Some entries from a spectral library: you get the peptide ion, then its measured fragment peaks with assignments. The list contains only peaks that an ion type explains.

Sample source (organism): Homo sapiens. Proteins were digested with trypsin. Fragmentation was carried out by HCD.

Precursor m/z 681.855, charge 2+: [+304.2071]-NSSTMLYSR
136.076,"69" (Imm-Y)
158.093,"20" (y1-NH3)
175.119,"100" (y1)
245.125,"36" (y2-NH3)
262.149,"23" (y2)
408.187,"32" (y3-NH3)
419.259,"15" (b1)
538.299,"17" (y4)
673.348,"33" (precursor-NH3++)
694.367,"70" (b4)
770.390,"18" (y6)
825.409,"97" (b5)
938.495,"51" (b6)
944.443,"28" (y8)
Estimated confidence: 99%

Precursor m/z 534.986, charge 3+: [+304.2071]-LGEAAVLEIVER
112.087,"3" (Imm-R-NH3)
115.087,"3" (int(AA-CO))
143.081,"2" (int(AA))
143.118,"6" (int(AV-CO))
158.092,"6" (y1-NH3)
171.113,"3" (int(AV))
175.119,"38" (y1)
185.164,"12" (int(VL-CO))
187.071,"4" (int(GE))
201.123,"5" (int(VE-CO))
213.159,"8" (int(VL))
215.138,"16" (int(LE-CO))
229.118,"6" (int(VE))
243.133,"23" (int(LE))
287.134,"9" (y2-NH3)
304.161,"8" (y2)
305.215,"13" (intact tag)
338.204,"8" (int(LEI-H2O))
342.201,"6" (int(VLE))
356.218,"5" (int(LEI))
386.202,"7" (y3-NH3)
390.304,"11" (a1)
403.229,"19" (y3)
418.299,"65" (b1)
455.286,"2" (int(VLEI))
475.321,"14" (b2)
499.285,"2" (y4-NH3)
516.313,"45" (y4)
576.368,"6" (a3)
604.362,"71" (b3)
627.344,"10" (y5-H2O)
645.354,"68" (y5)
647.408,"8" (a4)
675.399,"88" (b4)
718.442,"10" (a5)
728.427,"2" (b5-H2O)
746.436,"100" (b5)
758.438,"69" (y6)
817.513,"3" (a6)
845.505,"24" (b6)
857.506,"20" (y7)
Estimated confidence: 99%

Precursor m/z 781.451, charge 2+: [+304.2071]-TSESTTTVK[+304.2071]
305.215,"32" (intact tag)
378.265,"6" (a1)
406.262,"36" (b1)
451.320,"100" (y1)
493.294,"18" (b2)
550.387,"32" (y2)
594.340,"10" (a3)
622.336,"29" (b3)
651.436,"28" (y3)
709.367,"20" (b4)
752.481,"24" (y4)
772.443,"10" (precursor-H2O++)
792.404,"8" (b5-H2O)
810.414,"29" (b5)
853.533,"15" (y5)
893.455,"11" (b6-H2O)
911.461,"24" (b6)
940.565,"24" (y6)
994.503,"27" (b7-H2O)
1012.510,"33" (b7)
1069.609,"7" (y7)
1083.586,"5" (a8)
1093.561,"23" (b8-H2O)
1111.578,"21" (b8)
1156.631,"17" (y8)
Estimated confidence: 99%

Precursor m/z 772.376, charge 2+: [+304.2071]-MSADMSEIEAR
112.087,"5" (Imm-R-NH3)
157.108,"5" (y1-H2O)
158.092,"15" (y1-NH3)
175.119,"59" (y1)
217.082,"7" (int(SE))
229.130,"9" (y2-NH3)
246.156,"75" (y2)
305.215,"29" (intact tag)
375.197,"6" (y3)
408.261,"10" (a1)
436.256,"16" (b1)
488.282,"26" (y4)
523.286,"6" (b2)
594.327,"8" (b3)
704.357,"7" (y6)
709.348,"30" (b4)
817.387,"10" (y7-H2O)
835.394,"100" (y7)
840.393,"9" (b5)
927.422,"12" (b6)
933.389,"5" (y8-NH3)
1021.457,"6" (y9)
1056.466,"33" (b7)
1108.495,"23" (y10)
1169.547,"6" (b8)
1298.593,"8" (b9)
Estimated confidence: 99%

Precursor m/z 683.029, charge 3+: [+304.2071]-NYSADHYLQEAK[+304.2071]
110.071,"100" (Imm-H)
136.075,"13" (Imm-Y)
225.098,"5" (int(DH-CO))
242.149,"2" (int(LQ))
253.093,"3" (int(DH))
258.108,"1" (int(QE))
273.134,"3" (int(HY-CO))
274.103,"2" (int(SAD))
301.129,"3" (int(HY))
305.215,"6" (intact tag)
381.228,"1" (y4-H2O++)
416.157,"1" (int(DHY))
419.258,"6" (b1)
451.320,"20" (y1)
487.737,"3" (b6-H2O++)
496.741,"46" (b6++)
522.357,"20" (y2)
554.325,"2" (a2)
569.266,"1" (b7-H2O++)
578.272,"15" (b7++)
582.318,"7" (b2)
633.389,"4" (y3-H2O)
634.815,"4" (b8++)
651.341,"2" (b3-H2O)
651.400,"16" (y3)
669.352,"7" (b3)
698.843,"3" (b9++)
712.395,"2" (a4)
722.375,"1" (b4-H2O)
740.389,"10" (b4)
761.446,"3" (y4-H2O)
762.431,"10" (y4-NH3)
763.362,"1" (b10++)
779.457,"14" (y4)
838.382,"1" (b5-NH3)
855.415,"98" (b5)
892.541,"15" (y5)
964.480,"3" (a6)
974.466,"2" (b6-H2O)
992.474,"9" (b6)
1055.604,"5" (y6)
1127.544,"2" (a7)
1155.534,"2" (b7)
Estimated confidence: 99%

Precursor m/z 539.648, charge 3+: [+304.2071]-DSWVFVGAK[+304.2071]
120.080,"100" (Imm-F)
157.097,"2" (int(VG))
159.091,"6" (Imm-W)
219.149,"9" (int(VF-CO))
247.143,"3" (int(VF))
281.680,"1" (y3-NH3++)
304.164,"2" (int(FVG))
305.215,"6" (intact tag)
392.248,"7" (a1)
420.242,"7" (b1)
451.321,"32" (y1)
479.280,"1" (a2)
489.265,"2" (b2-H2O)
507.273,"13" (b2)
522.357,"11" (y2)
547.316,"2" (y7-NH3++)
562.352,"3" (y3-NH3)
579.378,"44" (y3)
665.357,"14" (a3)
675.342,"6" (b3-H2O)
678.447,"9" (y4)
693.352,"46" (b3)
774.410,"1" (b4-H2O)
792.420,"42" (b4)
825.517,"3" (y5)
911.494,"3" (a5)
939.487,"9" (b5)
Estimated confidence: 99%